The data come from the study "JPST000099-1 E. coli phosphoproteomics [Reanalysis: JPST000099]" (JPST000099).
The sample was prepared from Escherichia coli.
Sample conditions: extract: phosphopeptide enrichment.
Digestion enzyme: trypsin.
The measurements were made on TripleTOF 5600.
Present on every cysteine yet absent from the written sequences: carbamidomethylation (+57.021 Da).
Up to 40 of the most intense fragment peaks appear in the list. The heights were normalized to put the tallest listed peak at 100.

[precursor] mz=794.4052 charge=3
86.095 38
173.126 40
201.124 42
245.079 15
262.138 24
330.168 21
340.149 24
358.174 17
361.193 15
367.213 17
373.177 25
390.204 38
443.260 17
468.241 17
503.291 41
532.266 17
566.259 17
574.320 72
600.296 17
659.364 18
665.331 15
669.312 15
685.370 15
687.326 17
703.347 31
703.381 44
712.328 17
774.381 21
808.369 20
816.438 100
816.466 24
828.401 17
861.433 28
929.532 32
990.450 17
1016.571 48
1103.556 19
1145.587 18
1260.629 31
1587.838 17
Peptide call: TVTTFSELELDESLLEALQDK (near certain)
Modified residues: none
Theoretical neutral mass: 2380.1897 Da
Mass error: +1.7 ppm
Bond coverage: 10 of 20
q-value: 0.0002
Source protein: ATP-dependent RNA helicase SrmB (srmB, P21507)
Order not shown by the fragments: T1-V2, T3-L10, L15-E16, D20-K21
Matched peaks:
816.438: y7
574.320: y5
1016.571: y9
201.124: b2
503.291: y4
173.126: a2
86.095: L/I immonium
390.204: y3
929.532: y8
1260.629: y11
861.433: b8-H2O
373.177: y3-NH3
262.138: y2
330.168: int SEL
1103.556: b10-H2O
1145.587: y10
532.266: b5-H2O
245.079: int DE